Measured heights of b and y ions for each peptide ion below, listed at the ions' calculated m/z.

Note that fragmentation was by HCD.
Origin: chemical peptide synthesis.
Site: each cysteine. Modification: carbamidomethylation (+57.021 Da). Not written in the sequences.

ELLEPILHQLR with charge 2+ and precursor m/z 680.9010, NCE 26
moz 175.119 h 3 ion y1; moz 243.134 h 36 ion b2; moz 288.203 h 2 ion y2; moz 356.218 h 14 ion b3; moz 416.262 h 5 ion y3; moz 438.774 h 38 ion y7++
moz 485.261 h 14 ion b4; moz 503.296 h 7 ion y8++; moz 553.320 h 15 ion y4; moz 559.838 h 19 ion y9++; moz 616.380 h 5 ion y10++; moz 666.405 h 10 ion y5
moz 695.397 h 2 ion b6; moz 779.489 h 3 ion y6; moz 808.482 h 2 ion b7; moz 876.541 h 100 ion y7; moz 945.540 h 2 ion b8; moz 1005.584 h 19 ion y8
moz 1118.668 h 11 ion y9; moz 1186.683 h 1 ion b10

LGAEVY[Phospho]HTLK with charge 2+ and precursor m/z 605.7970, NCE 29
moz 147.113 h 31 ion y1; moz 171.113 h 33 ion b2; moz 242.150 h 22 ion b3; moz 260.197 h 6 ion y2; moz 361.245 h 4 ion y3; moz 371.193 h 13 ion b4
moz 420.704 h 4 ion y6++; moz 485.226 h 19 ion y7++; moz 498.303 h 10 ion y4; moz 520.744 h 59 ion y8++; moz 549.255 h 100 ion y9++; moz 741.333 h 52 ion y5
moz 840.402 h 48 ion y6; moz 969.444 h 19 ion y7; moz 1040.481 h 12 ion y8; moz 1064.481 h 13 ion b9; moz 1097.503 h 30 ion y9

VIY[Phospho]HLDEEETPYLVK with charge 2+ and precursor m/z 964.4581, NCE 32
moz 147.113 h 50 ion y1; moz 213.160 h 24 ion b2; moz 246.181 h 67 ion y2; moz 359.265 h 38 ion y3; moz 456.189 h 47 ion b3; moz 522.329 h 11 ion y4
moz 540.226 h 5 ion b8++; moz 593.248 h 68 ion b4; moz 604.747 h 10 ion b9++; moz 619.381 h 93 ion y5; moz 655.271 h 27 ion b10++; moz 703.797 h 23 ion b11++
moz 706.332 h 52 ion b5; moz 720.429 h 27 ion y6; moz 736.867 h 53 ion y12++; moz 785.329 h 16 ion b12++; moz 821.359 h 46 ion b6; moz 841.871 h 6 ion b13++
moz 849.472 h 13 ion y7; moz 858.382 h 100 ion y13++; moz 891.405 h 2 ion b14++; moz 914.924 h 19 ion y14++; moz 950.402 h 35 ion b7; moz 978.514 h 21 ion y8
moz 1079.444 h 38 ion b8; moz 1107.557 h 29 ion y9; moz 1208.487 h 45 ion b9; moz 1222.584 h 79 ion y10; moz 1309.535 h 53 ion b10; moz 1335.668 h 56 ion y11
moz 1472.727 h 21 ion y12; moz 1569.651 h 24 ion b12; moz 1682.735 h 11 ion b13; moz 1715.756 h 6 ion y13

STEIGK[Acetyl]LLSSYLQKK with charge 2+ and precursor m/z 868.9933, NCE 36
moz 147.113 h 13 ion y1; moz 189.087 h 31 ion b2; moz 275.208 h 36 ion y2; moz 318.130 h 63 ion b3; moz 403.266 h 28 ion y3; moz 431.214 h 18 ion b4
moz 516.350 h 31 ion y4; moz 653.890 h 10 ion y11++; moz 658.341 h 11 ion b6; moz 679.414 h 16 ion y5; moz 710.432 h 5 ion y12++; moz 766.446 h 29 ion y6
moz 771.425 h 4 ion b7; moz 853.478 h 78 ion y7; moz 966.562 h 85 ion y8; moz 1079.646 h 91 ion y9; moz 1249.751 h 16 ion y10; moz 1306.773 h 100 ion y11
moz 1419.857 h 16 ion y12

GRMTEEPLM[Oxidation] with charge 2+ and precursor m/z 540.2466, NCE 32
moz 166.053 h 97 ion y1; moz 214.130 h 3 ion b2; moz 279.137 h 15 ion y2; moz 345.170 h 2 ion b3; moz 352.655 h 3 ion b6++; moz 376.190 h 31 ion y3
moz 401.182 h 12 ion b7++; moz 446.218 h 4 ion b4; moz 457.724 h 1 ion b8++; moz 575.261 h 22 ion b5; moz 704.303 h 100 ion b6; moz 801.356 h 9 ion b7
moz 914.440 h 44 ion b8